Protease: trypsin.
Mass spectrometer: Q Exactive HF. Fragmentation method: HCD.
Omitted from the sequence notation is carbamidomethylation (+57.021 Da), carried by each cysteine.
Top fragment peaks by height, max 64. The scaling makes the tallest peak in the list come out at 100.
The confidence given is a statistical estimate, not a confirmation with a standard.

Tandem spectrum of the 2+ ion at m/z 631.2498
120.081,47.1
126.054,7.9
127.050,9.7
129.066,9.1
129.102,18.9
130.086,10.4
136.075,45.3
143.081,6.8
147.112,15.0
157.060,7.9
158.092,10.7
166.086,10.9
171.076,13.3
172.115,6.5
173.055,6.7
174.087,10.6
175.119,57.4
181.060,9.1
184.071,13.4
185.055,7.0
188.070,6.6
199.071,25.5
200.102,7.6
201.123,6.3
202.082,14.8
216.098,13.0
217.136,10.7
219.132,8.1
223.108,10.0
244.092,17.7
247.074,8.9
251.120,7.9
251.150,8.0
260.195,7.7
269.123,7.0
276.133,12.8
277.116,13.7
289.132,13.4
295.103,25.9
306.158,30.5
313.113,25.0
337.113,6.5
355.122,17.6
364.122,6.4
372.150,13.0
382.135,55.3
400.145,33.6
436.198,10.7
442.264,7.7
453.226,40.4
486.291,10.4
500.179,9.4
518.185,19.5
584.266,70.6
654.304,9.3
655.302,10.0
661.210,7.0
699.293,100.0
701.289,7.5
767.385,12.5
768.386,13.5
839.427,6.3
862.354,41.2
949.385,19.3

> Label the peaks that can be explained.
175.119 (y1) | 306.158 (y2) | 453.226 (y3) | 584.266 (y4) | 699.293 (y5) | 862.354 (y6) | 949.385 (y7) | 199.071 (b2) | 313.113 (b3) | 400.145 (b4) | 158.092 (y1-NH3) | 289.132 (y2-NH3) | 436.198 (y3-NH3) | 181.060 (b2-H2O) | 295.103 (b3-H2O) | 382.135 (b4-H2O) | 661.210 (b6-NH3) | 171.076 (a2) | 372.150 (a4) | 174.087 (internal SN-CO) | 184.071 (internal SN-H2O) | 202.082 (internal SN) | 247.074 (internal DM) | 120.081 (immonium F) | 136.075 (immonium Y)

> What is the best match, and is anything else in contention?
(pyro)-QSNSYDMFMR, confident, 99%

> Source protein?
Aspartate--tRNA ligase, cytoplasmic (Dars1, Q922B2), residues 412 to 421.

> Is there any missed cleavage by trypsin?
Zero.

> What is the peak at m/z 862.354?
Ion: y6. m/z: 862.354. Corresponds to the last 6 residues (YDMFMR), charge 1+.